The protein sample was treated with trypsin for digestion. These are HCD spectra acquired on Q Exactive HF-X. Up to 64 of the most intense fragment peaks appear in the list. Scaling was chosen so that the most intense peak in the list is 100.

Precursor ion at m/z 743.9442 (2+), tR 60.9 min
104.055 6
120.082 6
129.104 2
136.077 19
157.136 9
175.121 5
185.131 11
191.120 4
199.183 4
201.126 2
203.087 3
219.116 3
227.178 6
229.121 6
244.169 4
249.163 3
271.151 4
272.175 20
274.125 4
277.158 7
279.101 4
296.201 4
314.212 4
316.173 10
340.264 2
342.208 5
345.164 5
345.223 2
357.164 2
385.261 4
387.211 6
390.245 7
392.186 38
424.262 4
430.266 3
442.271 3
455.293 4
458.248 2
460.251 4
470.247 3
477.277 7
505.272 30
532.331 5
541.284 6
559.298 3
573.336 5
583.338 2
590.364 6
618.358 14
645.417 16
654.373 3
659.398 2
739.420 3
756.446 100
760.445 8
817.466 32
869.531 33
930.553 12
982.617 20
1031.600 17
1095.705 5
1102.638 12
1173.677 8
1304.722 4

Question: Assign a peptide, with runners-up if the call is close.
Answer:
#1 IDYLLLPSGGLGLR (prob. 0.99)

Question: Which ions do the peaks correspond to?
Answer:
mz,ion
175.121,y1
659.398,y7
756.446,y8
869.531,y9
982.617,y10
1095.705,y11
229.121,b2
392.186,b3
505.272,b4
618.358,b5
739.420,y8-17
201.126,a2
477.277,a4
590.364,a5
199.183,internal-LL-28
227.178,internal-LL
249.163,internal-YL-28
277.158,internal-YL
279.101,internal-DY
340.264,internal-LLL
390.245,internal-YLL
136.077,immonium Y

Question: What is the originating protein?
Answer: Biotin carboxylase (RAK27_06110, A0AAW9JXJ6, Carnobacterium maltaromaticum), residues 354 to 367.